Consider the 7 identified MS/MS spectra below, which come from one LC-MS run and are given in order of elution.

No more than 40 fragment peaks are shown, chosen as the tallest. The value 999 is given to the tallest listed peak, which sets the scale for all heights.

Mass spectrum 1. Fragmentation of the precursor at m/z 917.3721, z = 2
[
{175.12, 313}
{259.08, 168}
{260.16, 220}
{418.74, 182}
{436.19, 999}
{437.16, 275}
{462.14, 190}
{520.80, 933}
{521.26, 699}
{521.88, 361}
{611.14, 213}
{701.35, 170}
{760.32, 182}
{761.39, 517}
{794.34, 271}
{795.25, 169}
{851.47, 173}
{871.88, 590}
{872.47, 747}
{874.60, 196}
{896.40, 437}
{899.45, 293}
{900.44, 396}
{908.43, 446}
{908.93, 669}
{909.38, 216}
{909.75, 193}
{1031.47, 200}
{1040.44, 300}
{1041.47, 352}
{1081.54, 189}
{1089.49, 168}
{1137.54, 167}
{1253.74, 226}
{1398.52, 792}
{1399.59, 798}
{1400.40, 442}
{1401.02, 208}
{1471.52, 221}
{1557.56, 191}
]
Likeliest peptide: VC(+57.02)SAC(+57.02)TDGREFDC(+57.02)TR (confidence 0.90)
Modified residues: carbamidomethylation on C2, carbamidomethylation on C5 and carbamidomethylation on C13; Elemental formula: C70H112N24O28S3; Share of listed intensity explained: 37%; Residues whose order the peaks leave open: V1-C2, S3-D7, R9-D12, C13-T14
Peak identities:
[
{175.12, 313} = y1
{259.08, 168} = y2-NH3
{260.16, 220} = b2
{418.74, 182} = unassigned
{436.19, 999} = y3
{437.16, 275} = y3 isotope
{462.14, 190} = unassigned
{520.80, 933} = y8²⁺
{521.26, 699} = unassigned
{521.88, 361} = unassigned
{611.14, 213} = unassigned
{701.35, 170} = unassigned
{760.32, 182} = unassigned
{761.39, 517} = unassigned
{794.34, 271} = b7
{795.25, 169} = b7 isotope
{851.47, 173} = b8
{871.88, 590} = unassigned
{872.47, 747} = unassigned
{874.60, 196} = unassigned
{896.40, 437} = unassigned
{899.45, 293} = unassigned
{900.44, 396} = unassigned
{908.43, 446} = precursor-H2O²⁺
{908.93, 669} = unassigned
{909.38, 216} = unassigned
{909.75, 193} = unassigned
{1031.47, 200} = unassigned
{1040.44, 300} = y8
{1041.47, 352} = unassigned
{1081.54, 189} = unassigned
{1089.49, 168} = unassigned
{1137.54, 167} = y9-H2O
{1253.74, 226} = unassigned
{1398.52, 792} = b12
{1399.59, 798} = unassigned
{1400.40, 442} = unassigned
{1401.02, 208} = unassigned
{1471.52, 221} = unassigned
{1557.56, 191} = y13-NH3
]

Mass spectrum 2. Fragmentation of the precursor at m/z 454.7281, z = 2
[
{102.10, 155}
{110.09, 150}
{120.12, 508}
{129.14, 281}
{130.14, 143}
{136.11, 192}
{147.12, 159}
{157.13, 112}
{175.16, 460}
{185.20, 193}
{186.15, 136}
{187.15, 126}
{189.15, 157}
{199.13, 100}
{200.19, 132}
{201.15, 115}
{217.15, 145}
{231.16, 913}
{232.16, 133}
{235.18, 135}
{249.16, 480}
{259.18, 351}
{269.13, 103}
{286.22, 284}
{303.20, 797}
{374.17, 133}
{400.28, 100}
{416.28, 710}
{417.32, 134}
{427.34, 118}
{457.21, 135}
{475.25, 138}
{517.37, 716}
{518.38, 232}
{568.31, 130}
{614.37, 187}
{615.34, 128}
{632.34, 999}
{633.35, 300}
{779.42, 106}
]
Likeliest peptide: EFDTIQR (confidence 0.99)
Modified residues: none; Elemental formula: C39H61N11O14; Share of listed intensity explained: 61%; Residues whose order the peaks leave open: none
Peak identities:
[
{102.10, 155} = a1
{110.09, 150} = unassigned
{120.12, 508} = immonium F
{129.14, 281} = unassigned
{130.14, 143} = unassigned
{136.11, 192} = unassigned
{147.12, 159} = unassigned
{157.13, 112} = y1-H2O
{175.16, 460} = y1
{185.20, 193} = unassigned
{186.15, 136} = unassigned
{187.15, 126} = unassigned
{189.15, 157} = unassigned
{199.13, 100} = unassigned
{200.19, 132} = unassigned
{201.15, 115} = unassigned
{217.15, 145} = unassigned
{231.16, 913} = unassigned
{232.16, 133} = unassigned
{235.18, 135} = unassigned
{249.16, 480} = a2
{259.18, 351} = b2-H2O or y4²⁺
{269.13, 103} = unassigned
{286.22, 284} = unassigned
{303.20, 797} = y2
{374.17, 133} = b3-H2O
{400.28, 100} = unassigned
{416.28, 710} = y3
{417.32, 134} = y3 isotope
{427.34, 118} = unassigned
{457.21, 135} = unassigned
{475.25, 138} = b4-H2O
{517.37, 716} = y4
{518.38, 232} = y4 isotope
{568.31, 130} = unassigned
{614.37, 187} = y5-H2O
{615.34, 128} = unassigned
{632.34, 999} = y5
{633.35, 300} = y5 isotope
{779.42, 106} = y6
]

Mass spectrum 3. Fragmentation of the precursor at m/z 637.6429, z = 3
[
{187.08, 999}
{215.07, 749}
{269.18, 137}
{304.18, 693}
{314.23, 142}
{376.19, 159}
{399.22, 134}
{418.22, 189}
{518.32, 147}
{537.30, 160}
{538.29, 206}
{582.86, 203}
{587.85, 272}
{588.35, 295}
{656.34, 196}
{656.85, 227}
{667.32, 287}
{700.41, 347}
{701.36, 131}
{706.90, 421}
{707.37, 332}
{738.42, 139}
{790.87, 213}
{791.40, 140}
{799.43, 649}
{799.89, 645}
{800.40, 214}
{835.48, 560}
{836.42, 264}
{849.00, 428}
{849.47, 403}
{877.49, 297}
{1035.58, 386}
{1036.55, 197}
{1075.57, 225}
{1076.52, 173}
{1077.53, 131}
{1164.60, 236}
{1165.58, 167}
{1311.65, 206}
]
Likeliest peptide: DVVGQTFEGTGSSVKDER (confidence 0.90)
Modified residues: none; Elemental formula: C79H127N23O32; Share of listed intensity explained: 52%; Residues whose order the peaks leave open: D1-V2, G4-Q5, G9-T10, G11-D16, E17-R18
Peak identities:
[
{187.08, 999} = a2
{215.07, 749} = b2
{269.18, 137} = unassigned
{304.18, 693} = y2
{314.23, 142} = b3
{376.19, 159} = unassigned
{399.22, 134} = unassigned
{418.22, 189} = unassigned
{518.32, 147} = unassigned
{537.30, 160} = b11-H2O²⁺
{538.29, 206} = unassigned
{582.86, 203} = y11²⁺
{587.85, 272} = unassigned
{588.35, 295} = unassigned
{656.34, 196} = y12²⁺
{656.85, 227} = unassigned
{667.32, 287} = unassigned
{700.41, 347} = unassigned
{701.36, 131} = unassigned
{706.90, 421} = y13²⁺
{707.37, 332} = unassigned
{738.42, 139} = unassigned
{790.87, 213} = y15-NH3²⁺ or y15-H2O²⁺
{791.40, 140} = unassigned
{799.43, 649} = y15²⁺
{799.89, 645} = unassigned
{800.40, 214} = unassigned
{835.48, 560} = unassigned
{836.42, 264} = unassigned
{849.00, 428} = y16²⁺
{849.47, 403} = unassigned
{877.49, 297} = y8
{1035.58, 386} = y10
{1036.55, 197} = y10 isotope
{1075.57, 225} = unassigned
{1076.52, 173} = unassigned
{1077.53, 131} = unassigned
{1164.60, 236} = y11
{1165.58, 167} = y11 isotope
{1311.65, 206} = y12
]

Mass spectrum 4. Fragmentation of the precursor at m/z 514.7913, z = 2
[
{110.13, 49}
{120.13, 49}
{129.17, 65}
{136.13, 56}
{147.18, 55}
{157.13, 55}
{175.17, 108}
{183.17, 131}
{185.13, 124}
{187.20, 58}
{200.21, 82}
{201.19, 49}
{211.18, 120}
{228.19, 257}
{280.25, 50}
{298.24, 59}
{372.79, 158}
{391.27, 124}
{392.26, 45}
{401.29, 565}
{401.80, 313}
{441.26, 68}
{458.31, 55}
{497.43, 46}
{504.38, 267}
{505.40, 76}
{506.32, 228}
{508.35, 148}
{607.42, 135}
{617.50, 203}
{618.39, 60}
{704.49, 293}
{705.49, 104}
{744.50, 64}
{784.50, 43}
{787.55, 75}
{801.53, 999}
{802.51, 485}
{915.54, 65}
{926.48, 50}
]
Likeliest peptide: INPSIISER (confidence 0.99)
Modified residues: none; Elemental formula: C44H77N13O15; Share of listed intensity explained: 70%; Residues whose order the peaks leave open: S7-E8
Peak identities:
[
{110.13, 49} = unassigned
{120.13, 49} = unassigned
{129.17, 65} = unassigned
{136.13, 56} = unassigned
{147.18, 55} = unassigned
{157.13, 55} = y1-H2O
{175.17, 108} = y1
{183.17, 131} = unassigned
{185.13, 124} = unassigned
{187.20, 58} = unassigned
{200.21, 82} = a2
{201.19, 49} = unassigned
{211.18, 120} = b2-NH3
{228.19, 257} = b2
{280.25, 50} = unassigned
{298.24, 59} = unassigned
{372.79, 158} = unassigned
{391.27, 124} = y3
{392.26, 45} = y3 isotope
{401.29, 565} = y7²⁺
{401.80, 313} = unassigned
{441.26, 68} = unassigned
{458.31, 55} = y8²⁺
{497.43, 46} = a5
{504.38, 267} = y4
{505.40, 76} = y4 isotope
{506.32, 228} = unassigned
{508.35, 148} = b5-NH3
{607.42, 135} = unassigned
{617.50, 203} = y5
{618.39, 60} = y5 isotope
{704.49, 293} = y6
{705.49, 104} = y6 isotope
{744.50, 64} = unassigned
{784.50, 43} = y7-NH3
{787.55, 75} = unassigned
{801.53, 999} = y7
{802.51, 485} = y7 isotope
{915.54, 65} = y8
{926.48, 50} = unassigned
]

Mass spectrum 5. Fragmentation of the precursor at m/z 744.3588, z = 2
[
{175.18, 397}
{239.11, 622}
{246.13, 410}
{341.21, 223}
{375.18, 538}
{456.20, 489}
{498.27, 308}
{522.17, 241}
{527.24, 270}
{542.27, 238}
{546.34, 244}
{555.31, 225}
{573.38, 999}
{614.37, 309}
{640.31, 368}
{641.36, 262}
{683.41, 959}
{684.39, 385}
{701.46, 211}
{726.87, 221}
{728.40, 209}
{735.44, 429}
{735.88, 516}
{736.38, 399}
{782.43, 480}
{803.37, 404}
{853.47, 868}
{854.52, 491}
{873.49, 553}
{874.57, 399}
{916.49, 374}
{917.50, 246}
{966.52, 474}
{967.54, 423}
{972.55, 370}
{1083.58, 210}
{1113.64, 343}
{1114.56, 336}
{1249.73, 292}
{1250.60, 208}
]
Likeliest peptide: MNEFLAVHQENR (confidence 0.99)
Modified residues: none; Elemental formula: C63H98N20O20S; Share of listed intensity explained: 39%; Residues whose order the peaks leave open: M1-N2, Q9-N11
Peak identities:
[
{175.18, 397} = y1
{239.11, 622} = unassigned
{246.13, 410} = b2
{341.21, 223} = unassigned
{375.18, 538} = b3
{456.20, 489} = unassigned
{498.27, 308} = unassigned
{522.17, 241} = b4
{527.24, 270} = unassigned
{542.27, 238} = unassigned
{546.34, 244} = y4
{555.31, 225} = unassigned
{573.38, 999} = unassigned
{614.37, 309} = unassigned
{640.31, 368} = unassigned
{641.36, 262} = unassigned
{683.41, 959} = y5
{684.39, 385} = y5 isotope
{701.46, 211} = unassigned
{726.87, 221} = unassigned
{728.40, 209} = unassigned
{735.44, 429} = precursor-H2O²⁺
{735.88, 516} = unassigned
{736.38, 399} = unassigned
{782.43, 480} = y6
{803.37, 404} = unassigned
{853.47, 868} = y7
{854.52, 491} = y7 isotope
{873.49, 553} = unassigned
{874.57, 399} = unassigned
{916.49, 374} = unassigned
{917.50, 246} = unassigned
{966.52, 474} = y8
{967.54, 423} = unassigned
{972.55, 370} = unassigned
{1083.58, 210} = unassigned
{1113.64, 343} = y9
{1114.56, 336} = unassigned
{1249.73, 292} = unassigned
{1250.60, 208} = unassigned
]

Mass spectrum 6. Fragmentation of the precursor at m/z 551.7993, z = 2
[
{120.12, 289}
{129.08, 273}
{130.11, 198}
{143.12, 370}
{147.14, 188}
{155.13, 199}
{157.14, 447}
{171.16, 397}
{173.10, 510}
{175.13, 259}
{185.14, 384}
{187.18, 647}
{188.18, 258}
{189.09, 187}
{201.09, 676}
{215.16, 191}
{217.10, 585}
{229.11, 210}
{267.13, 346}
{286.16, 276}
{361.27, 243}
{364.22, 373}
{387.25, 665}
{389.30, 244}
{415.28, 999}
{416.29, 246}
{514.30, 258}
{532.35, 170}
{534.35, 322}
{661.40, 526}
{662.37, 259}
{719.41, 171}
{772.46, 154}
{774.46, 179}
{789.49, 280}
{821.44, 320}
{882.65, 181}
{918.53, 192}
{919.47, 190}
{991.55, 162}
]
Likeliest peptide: ALEQFVPGGGK (confidence 0.99)
Modified residues: none; Elemental formula: C50H79N13O15; Share of listed intensity explained: 42%; Residues whose order the peaks leave open: A1-L2, P7-G10
Peak identities:
[
{120.12, 289} = immonium F
{129.08, 273} = y1-H2O
{130.11, 198} = unassigned
{143.12, 370} = unassigned
{147.14, 188} = y1
{155.13, 199} = unassigned
{157.14, 447} = a2
{171.16, 397} = unassigned
{173.10, 510} = unassigned
{175.13, 259} = unassigned
{185.14, 384} = b2
{187.18, 647} = y2-NH3
{188.18, 258} = unassigned
{189.09, 187} = unassigned
{201.09, 676} = unassigned
{215.16, 191} = unassigned
{217.10, 585} = unassigned
{229.11, 210} = unassigned
{267.13, 346} = unassigned
{286.16, 276} = a3
{361.27, 243} = unassigned
{364.22, 373} = unassigned
{387.25, 665} = unassigned
{389.30, 244} = unassigned
{415.28, 999} = y5
{416.29, 246} = y5 isotope
{514.30, 258} = y6
{532.35, 170} = unassigned
{534.35, 322} = unassigned
{661.40, 526} = y7
{662.37, 259} = y7 isotope
{719.41, 171} = unassigned
{772.46, 154} = y8-NH3
{774.46, 179} = unassigned
{789.49, 280} = y8
{821.44, 320} = unassigned
{882.65, 181} = unassigned
{918.53, 192} = y9
{919.47, 190} = unassigned
{991.55, 162} = unassigned
]

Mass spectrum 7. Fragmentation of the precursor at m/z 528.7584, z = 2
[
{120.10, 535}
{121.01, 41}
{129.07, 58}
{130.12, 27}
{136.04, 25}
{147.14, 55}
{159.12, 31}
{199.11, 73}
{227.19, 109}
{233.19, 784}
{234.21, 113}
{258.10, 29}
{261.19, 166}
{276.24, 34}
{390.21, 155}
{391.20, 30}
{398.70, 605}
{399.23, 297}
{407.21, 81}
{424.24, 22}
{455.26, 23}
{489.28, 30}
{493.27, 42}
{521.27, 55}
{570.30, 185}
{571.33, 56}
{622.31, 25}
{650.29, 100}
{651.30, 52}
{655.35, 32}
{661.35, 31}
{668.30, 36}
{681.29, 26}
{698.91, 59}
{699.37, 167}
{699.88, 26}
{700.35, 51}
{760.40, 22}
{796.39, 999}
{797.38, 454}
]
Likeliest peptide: FLPEYMEK (confidence 0.99)
Modified residues: none; Elemental formula: C50H73N9O14S; Share of listed intensity explained: 72%; Residues whose order the peaks leave open: none
Peak identities:
[
{120.10, 535} = unassigned
{121.01, 41} = unassigned
{129.07, 58} = y1-H2O
{130.12, 27} = unassigned
{136.04, 25} = immonium Y
{147.14, 55} = y1
{159.12, 31} = unassigned
{199.11, 73} = unassigned
{227.19, 109} = unassigned
{233.19, 784} = a2
{234.21, 113} = unassigned
{258.10, 29} = y2-H2O
{261.19, 166} = b2
{276.24, 34} = y2
{390.21, 155} = y3-NH3
{391.20, 30} = y3-NH3 isotope
{398.70, 605} = y6²⁺
{399.23, 297} = unassigned
{407.21, 81} = y3
{424.24, 22} = unassigned
{455.26, 23} = y7²⁺
{489.28, 30} = unassigned
{493.27, 42} = unassigned
{521.27, 55} = unassigned
{570.30, 185} = y4
{571.33, 56} = y4 isotope
{622.31, 25} = a5
{650.29, 100} = b5
{651.30, 52} = b5 isotope
{655.35, 32} = unassigned
{661.35, 31} = unassigned
{668.30, 36} = unassigned
{681.29, 26} = y5-H2O
{698.91, 59} = unassigned
{699.37, 167} = y5
{699.88, 26} = unassigned
{700.35, 51} = unassigned
{760.40, 22} = unassigned
{796.39, 999} = y6
{797.38, 454} = y6 isotope
]

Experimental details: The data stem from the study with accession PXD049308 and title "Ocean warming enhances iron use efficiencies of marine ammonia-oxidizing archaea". Sample species: Nitrosopumilus maritimus SCM1. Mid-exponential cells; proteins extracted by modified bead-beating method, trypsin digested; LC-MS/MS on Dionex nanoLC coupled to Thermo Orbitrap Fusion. Recorded for this sample: strain: SCM1; material: whole cells; medium: trace metal clean medium with 1 mM ammonia. The digesting enzyme was trypsin. The instrument in this experiment was Orbitrap Fusion. Fragment m/z values are accurate only to about 0.5.